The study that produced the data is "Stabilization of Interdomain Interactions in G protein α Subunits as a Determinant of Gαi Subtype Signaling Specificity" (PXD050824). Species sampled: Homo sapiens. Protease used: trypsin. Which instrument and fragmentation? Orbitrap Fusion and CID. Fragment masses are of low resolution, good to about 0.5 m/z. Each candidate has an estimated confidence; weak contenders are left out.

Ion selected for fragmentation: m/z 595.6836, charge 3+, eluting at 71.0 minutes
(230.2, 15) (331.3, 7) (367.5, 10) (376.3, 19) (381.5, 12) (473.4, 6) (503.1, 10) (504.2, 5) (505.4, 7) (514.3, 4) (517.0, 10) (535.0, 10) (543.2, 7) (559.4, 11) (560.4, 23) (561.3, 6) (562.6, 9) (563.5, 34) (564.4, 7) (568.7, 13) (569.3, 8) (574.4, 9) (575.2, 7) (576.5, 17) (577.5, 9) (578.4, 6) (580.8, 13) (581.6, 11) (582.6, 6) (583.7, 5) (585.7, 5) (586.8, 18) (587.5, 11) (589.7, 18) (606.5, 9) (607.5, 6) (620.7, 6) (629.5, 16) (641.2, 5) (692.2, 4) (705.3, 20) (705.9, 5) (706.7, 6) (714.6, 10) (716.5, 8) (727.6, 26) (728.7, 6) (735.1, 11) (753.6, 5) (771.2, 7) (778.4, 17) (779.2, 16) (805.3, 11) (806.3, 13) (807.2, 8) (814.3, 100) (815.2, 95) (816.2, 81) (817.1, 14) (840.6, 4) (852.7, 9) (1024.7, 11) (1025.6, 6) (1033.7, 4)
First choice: [TMT6plex]-SSK[TMT6plex]PSSFTEK[TMT6plex], 90%
Modified residues: a TMT 6/10/11-plex tag on the N-terminus, a TMT 6/10/11-plex tag on K3 and a TMT 6/10/11-plex tag on K10
Chemical formula: C71[13C]12H136N15[15N]3O24
Precursor mass error: +0.1 ppm
Backbone bonds with an ion: 7 of 9
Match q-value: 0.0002
From protein: Rho GTPase-activating protein 32 (ARHGAP32, A7KAX9)
Residues: 877-886
Neutral mass: 1784.029 Da
Peaks accounted for: 705.3 b9(2+); 376.3 y1; 381.5 b3(2+); 735.1 y9(2+); 1024.7 y7; 517.0 b6(2+); 606.5 y3; 505.4 y2; 473.4 b5(2+); 1025.6 y7 iso1; 753.6 y4; 641.2 b8(2+)